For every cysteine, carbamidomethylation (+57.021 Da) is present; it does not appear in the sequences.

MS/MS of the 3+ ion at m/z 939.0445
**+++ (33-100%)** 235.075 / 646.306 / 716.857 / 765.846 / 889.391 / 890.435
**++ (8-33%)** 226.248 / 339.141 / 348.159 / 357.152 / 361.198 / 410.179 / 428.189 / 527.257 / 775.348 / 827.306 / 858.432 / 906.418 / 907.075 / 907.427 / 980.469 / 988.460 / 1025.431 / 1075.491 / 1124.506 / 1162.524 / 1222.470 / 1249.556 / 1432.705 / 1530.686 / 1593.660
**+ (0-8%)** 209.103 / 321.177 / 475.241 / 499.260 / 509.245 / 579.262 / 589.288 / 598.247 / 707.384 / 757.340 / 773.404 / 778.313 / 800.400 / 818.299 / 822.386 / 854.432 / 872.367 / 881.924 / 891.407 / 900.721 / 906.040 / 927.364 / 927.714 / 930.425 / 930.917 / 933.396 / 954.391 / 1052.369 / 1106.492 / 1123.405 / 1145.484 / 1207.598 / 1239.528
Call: GGGGGAAVS[Phospho]GGEDAVDDNSSSVNEGNNWR
Reliability: 99%
Theoretical neutral mass: 2814.1115 Da
Intensity explained: 45%
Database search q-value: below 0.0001
Order not shown by the fragments: G1-A6, S9-D13, D16-N18, W28-R29
Peak labels:
ion	m/z
b(6)-H2O	339.141
b(6)	357.152
y(2)	361.198
b(7)-H2O	410.179
b(7)	428.189
y(3)	475.241
a(8)	499.260
b(8)-H2O	509.245
b(8)	527.257
y(4)	589.288
y(5)	646.306
y(6)-H2O	757.340
y(6)	775.348
y(7)-NH3	872.367
y(7)	889.391
b(13)-H3PO4	954.391
y(8)	988.460
b(14)-H3PO4	1025.431
b(13)	1052.369
y(9)	1075.491
b(14)	1123.405
b(15)-H3PO4	1124.506
y(10)	1162.524
b(15)	1222.470
b(16)-H3PO4	1239.528
y(11)	1249.556
y(14)	1593.660

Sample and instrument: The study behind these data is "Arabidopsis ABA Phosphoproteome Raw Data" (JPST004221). The sample analysed here came from Arabidopsis thaliana. Recorded for this sample: strain: Col-0; genotype: wild type; material: root; treatment: abscisic acid (ABA); dose: 50 µM; time: 0 min; extract: phosphopeptide enrichment (HAMMOC). Digest: trypsin. Measured on Q Exactive (HCD).